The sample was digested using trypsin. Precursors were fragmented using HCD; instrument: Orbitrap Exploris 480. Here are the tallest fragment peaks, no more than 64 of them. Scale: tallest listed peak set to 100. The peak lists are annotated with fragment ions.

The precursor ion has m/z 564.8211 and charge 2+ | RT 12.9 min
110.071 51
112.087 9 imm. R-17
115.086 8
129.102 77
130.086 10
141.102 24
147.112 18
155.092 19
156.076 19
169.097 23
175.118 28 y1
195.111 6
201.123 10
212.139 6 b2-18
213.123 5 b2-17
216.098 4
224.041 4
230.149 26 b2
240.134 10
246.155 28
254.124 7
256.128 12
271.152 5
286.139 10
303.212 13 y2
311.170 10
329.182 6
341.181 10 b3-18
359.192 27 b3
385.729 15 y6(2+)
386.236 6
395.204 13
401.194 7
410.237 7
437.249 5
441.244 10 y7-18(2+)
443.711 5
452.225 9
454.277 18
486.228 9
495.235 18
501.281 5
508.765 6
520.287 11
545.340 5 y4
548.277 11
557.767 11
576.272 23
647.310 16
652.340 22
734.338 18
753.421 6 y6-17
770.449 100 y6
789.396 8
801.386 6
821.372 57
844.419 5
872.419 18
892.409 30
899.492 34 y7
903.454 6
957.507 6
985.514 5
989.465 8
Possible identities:
1) TKEPQLEKR: very high, 99%
Mods: none
Chemical formula: C48H85N15O16
Calculated monoisotopic mass: 1127.6299 Da
Intensity explained: 29%
Bonds covered: 5 of 8
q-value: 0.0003
Measured neutral mass: 1127.628 Da
Residues the ladder does not order: T1-K2, P4-Q5, L6-E7